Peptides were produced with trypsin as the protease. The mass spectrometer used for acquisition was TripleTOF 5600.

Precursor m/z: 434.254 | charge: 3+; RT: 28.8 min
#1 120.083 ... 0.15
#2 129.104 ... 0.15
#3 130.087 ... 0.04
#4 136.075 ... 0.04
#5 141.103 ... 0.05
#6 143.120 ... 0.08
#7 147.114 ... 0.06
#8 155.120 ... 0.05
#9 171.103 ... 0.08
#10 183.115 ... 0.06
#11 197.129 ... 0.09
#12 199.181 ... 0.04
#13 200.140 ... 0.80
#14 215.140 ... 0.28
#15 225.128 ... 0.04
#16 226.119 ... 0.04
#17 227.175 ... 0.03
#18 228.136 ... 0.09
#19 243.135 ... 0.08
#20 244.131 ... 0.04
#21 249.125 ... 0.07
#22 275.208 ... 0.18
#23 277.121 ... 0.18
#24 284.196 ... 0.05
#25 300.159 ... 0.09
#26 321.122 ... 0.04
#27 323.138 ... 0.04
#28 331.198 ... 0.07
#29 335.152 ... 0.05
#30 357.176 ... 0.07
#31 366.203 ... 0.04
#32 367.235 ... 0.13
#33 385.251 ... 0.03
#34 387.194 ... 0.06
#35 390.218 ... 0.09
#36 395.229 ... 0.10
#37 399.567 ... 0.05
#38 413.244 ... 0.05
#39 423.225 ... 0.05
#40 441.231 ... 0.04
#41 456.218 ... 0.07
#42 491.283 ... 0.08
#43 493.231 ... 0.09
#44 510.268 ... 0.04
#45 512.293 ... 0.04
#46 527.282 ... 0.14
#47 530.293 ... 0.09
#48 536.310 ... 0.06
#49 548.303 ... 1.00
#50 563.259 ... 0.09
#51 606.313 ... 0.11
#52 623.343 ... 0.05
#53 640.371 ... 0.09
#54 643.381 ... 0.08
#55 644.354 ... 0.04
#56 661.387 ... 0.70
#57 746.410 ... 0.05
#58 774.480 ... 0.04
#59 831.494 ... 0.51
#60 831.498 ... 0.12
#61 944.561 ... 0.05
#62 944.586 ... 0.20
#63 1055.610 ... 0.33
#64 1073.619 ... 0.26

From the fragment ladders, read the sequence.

Precursor neutral mass is 1299.740 Da (m/z 434.254, charge state 3+).

y series, C-terminal residue first, counted from water plus a proton (19.018):
y1 147.114: +128.096 = K
y2 275.208: +128.094 = K
y4 491.283: +216.075 = a gap that may be D + T, or E + S (this step gives no order)
y5 548.303: +57.020 = G
y6 661.387: +113.084 = L/I
y7 774.480: +113.093 = L/I
y8 831.494: +57.014 = G
y9 944.586: +113.092 = L/I
y10 1073.619: +129.033 = E
Going from the last y ion to the whole peptide (MH+): 227.13 = a gap that may be A + R, or L/I + N, or Q + V (this step gives no order)

The b series goes from the N-terminus, and its starting value is a proton (1.007):
b2 228.136: +227.129 = a gap that may be A + R, or L/I + N, or Q + V (this step gives no order)
b3 357.176: +129.040 = E
b5 527.282: +170.106 = a gap that may be A + V, or G + L/I (this step gives no order)
b6 640.371: +113.089 = L/I

Sequence with mass gaps: <gap 227.129>ELGLLG<gap 216.075>KK. L = Leu or Ile.

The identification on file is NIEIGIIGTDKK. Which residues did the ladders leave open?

NI weighs 227.127, for the gap of 227.129.
TD weighs 216.075, for the gap of 216.075.
Calculated mass 1299.740 Da; observed 1299.740 Da.

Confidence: 0.99
Peak identities: {"y5": 548.30, "a2": 200.14, "y6": 661.39, "y8": 831.49, "y10-H2O": 1055.61, "int IE-CO": 215.14, "y10": 1073.62, "y9": 944.59, "y2": 275.21, "y1-H2O": 129.10, "b5": 527.28, "b6": 640.37, "b2": 228.14, "y5-H2O": 530.29, "int IE": 243.14, "y4": 491.28, "y6-H2O": 643.38, "b3": 357.18, "y6++": 331.20, "y1": 147.11, "b6-NH3": 623.34, "int IGI": 284.20, "y7": 774.48, "y1-NH3": 130.09, "y6-NH3": 644.35, "int DK": 244.13, "int II-CO": 199.18, "int II": 227.18}